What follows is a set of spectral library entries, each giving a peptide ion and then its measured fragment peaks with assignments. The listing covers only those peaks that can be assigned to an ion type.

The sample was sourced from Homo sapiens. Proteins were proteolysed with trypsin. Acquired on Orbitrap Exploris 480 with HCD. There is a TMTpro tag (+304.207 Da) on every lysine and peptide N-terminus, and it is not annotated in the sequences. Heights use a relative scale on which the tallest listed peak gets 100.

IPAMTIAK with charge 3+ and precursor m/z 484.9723
pic 305.215 / 30 intact tag
pic 390.304 / 21 a1
pic 418.299 / 100 b1
pic 451.320 / 48 y1
pic 522.357 / 51 y2
pic 558.394 / 9 a3
pic 586.388 / 58 b3
pic 635.443 / 6 y3
pic 717.430 / 17 b4
pic 800.466 / 5 b5-H2O
pic 818.479 / 7 b5
Confidence: almost certain

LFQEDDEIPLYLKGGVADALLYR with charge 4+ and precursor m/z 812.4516
pic 120.081 / 100 immonium F
pic 136.076 / 71 immonium Y
pic 175.119 / 41 y1
pic 305.214 / 53 intact tag
pic 374.208 / 26 internal-PLY
pic 418.299 / 75 b1
pic 455.214 / 40 internal-DEIP
pic 565.368 / 54 b2
pic 635.387 / 65 y5
pic 693.424 / 37 b3
pic 822.464 / 26 b4
pic 872.014 / 37 y13²⁺
pic 977.079 / 47 y15²⁺
pic 1034.565 / 54 y10
pic 1052.524 / 45 b6
pic 1181.567 / 44 b7
Confidence: almost certain

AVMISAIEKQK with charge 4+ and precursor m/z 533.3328
pic 305.215 / 23 intact tag
pic 348.257 / 3 a1
pic 376.252 / 19 b1
pic 447.325 / 5 a2
pic 451.320 / 100 y1
pic 475.320 / 47 b2
pic 506.344 / 7 y3²⁺
pic 562.351 / 9 y2-NH3
pic 570.865 / 8 y4²⁺
pic 578.365 / 4 a3
pic 579.378 / 10 y2
pic 606.360 / 49 b3
pic 627.407 / 3 y5²⁺
pic 719.446 / 6 b4
pic 788.466 / 9 b5-H2O
pic 806.471 / 8 b5
pic 859.503 / 5 b6-H2O
pic 877.514 / 3 b6
Confidence: almost certain

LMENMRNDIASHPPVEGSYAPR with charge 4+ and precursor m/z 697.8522
pic 110.071 / 100 immonium H
pic 136.076 / 4 immonium Y
pic 167.118 / 2 internal-PP-CO
pic 169.134 / 21 internal-PV-CO
pic 175.119 / 6 y1
pic 195.113 / 3 internal-PP
pic 197.128 / 11 internal-PV
pic 235.119 / 2 internal-HP
pic 255.145 / 10 y2-NH3
pic 272.172 / 6 y2
pic 294.181 / 3 internal-PPV
pic 305.214 / 8 intact tag
pic 326.169 / 3 internal-PVE
pic 343.209 / 3 y3
pic 390.303 / 3 a1
pic 418.298 / 7 b1
pic 423.224 / 3 internal-PPVE
pic 488.248 / 10 y9²⁺
pic 506.272 / 3 y4
pic 536.774 / 23 y10²⁺
pic 549.339 / 4 b2
pic 593.304 / 3 y5
pic 650.325 / 21 y6
pic 654.821 / 18 b8²⁺
pic 678.381 / 3 b3
pic 711.364 / 6 b9²⁺
pic 746.882 / 9 b10²⁺
pic 761.357 / 3 y7-H2O
pic 779.368 / 31 y7
pic 781.393 / 12 b11-H2O²⁺
pic 790.398 / 14 b11²⁺
pic 792.425 / 2 b4
pic 858.927 / 3 b12²⁺
pic 878.436 / 19 y8
pic 975.489 / 50 y9
pic 1072.542 / 20 y10
pic 1308.636 / 3 b8
pic 1551.792 / 4 a11
pic 1579.788 / 2 b11
Confidence: almost certain

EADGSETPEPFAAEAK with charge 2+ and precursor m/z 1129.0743
pic 199.108 / 13 internal-TP
pic 217.133 / 10 internal-PF-CO
pic 227.103 / 28 internal-PE
pic 245.129 / 17 internal-PF
pic 305.215 / 43 intact tag
pic 316.166 / 26 internal-PFA
pic 324.158 / 6 internal-PEP
pic 387.203 / 16 internal-PFAA
pic 406.263 / 13 a1
pic 434.257 / 78 b1
pic 451.320 / 100 y1
pic 471.224 / 12 internal-PEPF
pic 477.299 / 9 a2
pic 505.294 / 22 b2
pic 516.245 / 10 internal-PFAAE
pic 522.357 / 82 y2
pic 542.261 / 9 internal-PEPFA
pic 587.281 / 11 internal-PFAAEA
pic 620.322 / 77 b3
pic 633.390 / 9 y3-H2O
pic 651.399 / 43 y3
pic 677.343 / 23 b4
pic 722.436 / 47 y4
pic 736.382 / 11 a5
pic 746.365 / 10 b5-H2O
pic 764.374 / 28 b5
pic 793.476 / 34 y5
pic 865.424 / 21 a6
pic 875.406 / 9 b6-H2O
pic 893.416 / 62 b6
pic 966.467 / 16 a7
pic 976.456 / 22 b7-H2O
pic 994.464 / 57 b7
pic 1037.594 / 63 y7
pic 1202.551 / 7 b9-H2O
pic 1220.561 / 34 b9
pic 1263.694 / 32 y9
pic 1364.745 / 7 y10
Confidence: almost certain